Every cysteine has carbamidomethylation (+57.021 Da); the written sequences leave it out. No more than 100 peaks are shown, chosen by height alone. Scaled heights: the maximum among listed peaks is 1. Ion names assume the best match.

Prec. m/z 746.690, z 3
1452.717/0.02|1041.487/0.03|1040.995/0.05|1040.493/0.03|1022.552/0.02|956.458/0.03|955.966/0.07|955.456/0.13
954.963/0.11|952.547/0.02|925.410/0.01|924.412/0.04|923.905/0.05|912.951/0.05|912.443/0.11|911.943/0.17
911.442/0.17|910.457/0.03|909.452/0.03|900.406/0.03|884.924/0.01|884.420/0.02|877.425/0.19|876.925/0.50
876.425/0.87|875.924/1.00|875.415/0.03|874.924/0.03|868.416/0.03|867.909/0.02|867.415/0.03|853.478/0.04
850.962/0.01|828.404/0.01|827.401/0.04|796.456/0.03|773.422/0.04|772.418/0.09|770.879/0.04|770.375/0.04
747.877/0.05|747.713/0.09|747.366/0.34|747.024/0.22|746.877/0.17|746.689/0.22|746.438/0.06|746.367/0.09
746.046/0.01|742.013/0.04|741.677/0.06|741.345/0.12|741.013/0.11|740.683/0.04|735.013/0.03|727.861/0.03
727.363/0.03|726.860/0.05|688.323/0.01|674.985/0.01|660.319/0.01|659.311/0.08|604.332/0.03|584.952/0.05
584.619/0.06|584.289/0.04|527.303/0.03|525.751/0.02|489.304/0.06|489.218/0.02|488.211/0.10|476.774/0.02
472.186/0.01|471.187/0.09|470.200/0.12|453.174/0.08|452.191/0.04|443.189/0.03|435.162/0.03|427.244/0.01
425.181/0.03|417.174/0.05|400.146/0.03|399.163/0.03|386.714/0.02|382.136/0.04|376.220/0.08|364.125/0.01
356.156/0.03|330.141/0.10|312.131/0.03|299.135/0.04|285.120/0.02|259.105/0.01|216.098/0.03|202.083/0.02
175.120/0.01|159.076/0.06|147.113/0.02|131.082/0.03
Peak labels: y1 +R (175.120), y6 (659.311), y8 +HI (909.452), y13 (1452.717), y13^2+ (726.860), y14^2+ +S (770.375), y15^2+ +N (827.401), y16^2+ +P (875.924), y17^2+ +A (911.442), y18^2+ +S (954.963), y19^3+ +N (674.985), y20^2+ +G (1040.493), b2 +SA (159.076), b3 +G (216.098), b4 +N (330.141), b5 +S (417.174), b6 +A (488.211), y16-NH3^2+ (867.415), b4-H2O (312.131), b5-H2O (399.163), b5-NH3 (400.146), b6-H2O (470.200), b6-NH3 (471.187), a2 (131.082), precursor-H2O^3+ (740.683), precursor-NH3^3+ (741.013), precursor^3+ (746.689), int. NS (202.083), int. GNS (259.105), int. PNS (299.135), int. GSNP (356.156), b6-NH3 isotope (472.186), b6 isotope (489.218), y6 isotope (660.319), y13^2+ isotope (727.363), y13^2+ 2nd isotope (727.861), precursor-NH3^3+ isotope (741.345), precursor-NH3^3+ 2nd isotope (741.677), precursor-NH3^3+ 3rd isotope (742.013), precursor^3+ isotope (747.024), y14^2+ isotope (770.879), y16-NH3^2+ isotope (867.909), y16-NH3^2+ 2nd isotope (868.416), y16^2+ isotope (876.425), y16^2+ 2nd isotope (876.925), y16^2+ 3rd isotope (877.425), y8 isotope (910.457), y17^2+ isotope (911.943), y17^2+ 2nd isotope (912.443), y17^2+ 3rd isotope (912.951), y20^2+ isotope (1040.995)
Call: SAGNSAPNSPMAMLHIGSNPER
Confidence: 99%
Modified residues: none; Chemical formula: C91H148N30O32S2; Calculated mass: 2237.0317 Da; Explained intensity: 70%; Backbone bonds with an ion: 11 of 21; Protein: Transcription factor EB (TFEB, P19484); Location: 134-155; Order not shown by the fragments: S1-A2, P10-L14, H15-I16, G17-E21

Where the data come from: In terms of species, the sample is from Homo sapiens. Fragmented using HCD.